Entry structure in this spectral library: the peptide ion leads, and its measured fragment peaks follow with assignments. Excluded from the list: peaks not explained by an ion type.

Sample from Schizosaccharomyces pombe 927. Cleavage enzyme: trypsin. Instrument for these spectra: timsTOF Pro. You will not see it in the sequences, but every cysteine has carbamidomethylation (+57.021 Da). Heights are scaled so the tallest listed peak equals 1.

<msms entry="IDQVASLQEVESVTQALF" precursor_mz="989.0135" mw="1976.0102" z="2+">
<mass>279.171 350.204 357.176 414.199 414.232 456.241 478.264 527.284 596.302 614.313 727.399 855.460 984.498 993.510 1083.564</mass>
<rel_int>0.122 0.110 1.000 0.114 0.259 0.640 0.324 0.205 0.259 0.438 0.325 0.679 0.389 0.125 0.287</rel_int>
<assignment>"y2" "y3" "b3" "DQVA internal" "TQAL internal" "b4" "y4" "b5" "b6-H2O" "b6" "b7" "b8" "b9" "y9" "b10"</assignment>
</msms>
P(correct): 99%